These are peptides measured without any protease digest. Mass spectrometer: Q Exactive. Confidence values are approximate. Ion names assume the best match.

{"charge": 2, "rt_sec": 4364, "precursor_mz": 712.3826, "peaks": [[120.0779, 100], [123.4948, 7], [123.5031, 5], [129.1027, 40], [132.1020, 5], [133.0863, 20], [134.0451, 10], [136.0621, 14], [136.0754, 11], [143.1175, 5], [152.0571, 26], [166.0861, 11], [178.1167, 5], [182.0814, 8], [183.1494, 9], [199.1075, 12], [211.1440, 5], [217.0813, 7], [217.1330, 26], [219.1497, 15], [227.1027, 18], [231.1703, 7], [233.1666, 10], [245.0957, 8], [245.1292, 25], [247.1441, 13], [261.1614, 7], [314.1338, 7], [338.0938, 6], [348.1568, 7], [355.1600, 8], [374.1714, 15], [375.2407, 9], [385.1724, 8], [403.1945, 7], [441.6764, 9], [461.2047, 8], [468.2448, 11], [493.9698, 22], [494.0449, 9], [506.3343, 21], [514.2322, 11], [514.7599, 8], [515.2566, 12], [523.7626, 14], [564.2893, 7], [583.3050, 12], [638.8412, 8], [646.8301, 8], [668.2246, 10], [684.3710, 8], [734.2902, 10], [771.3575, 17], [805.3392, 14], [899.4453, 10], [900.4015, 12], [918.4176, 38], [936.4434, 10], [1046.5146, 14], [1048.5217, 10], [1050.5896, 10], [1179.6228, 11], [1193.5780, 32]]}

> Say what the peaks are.
132.1020 = y1 +L; 231.1703 = y2 +V; 506.3343 = y4 +KF; 1050.5896 = y10; 1179.6228 = y11 +E; 638.8412 = y12++ +P; 245.1292 = b2 +FP; 374.1714 = b3 +E; 461.2047 = b4 +S; 734.2902 = b7 +ASD; 805.3392 = b8 +A; 918.4176 = b9 +I; 1046.5146 = b10 +K; 523.7626 = b10++; 1193.5780 = b11 +F; 646.8301 = b12++ +V; 514.2322 = b5-H2O; 900.4015 = b9-H2O; 514.7599 = b10-H2O++; 515.2566 = b10-NH3++; 217.1330 = a2; 199.1075 = int. PE-CO; 217.0813 = int. ES; 219.1497 = int. FV-CO; 227.1027 = int. PE; 247.1441 = int. FV; 314.1338 = int. PES; 375.2407 = int. KFV; 385.1724 = int. PESA; 120.0779 = Imm-F

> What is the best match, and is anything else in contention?
1) FPESASDAIKFVL | 99%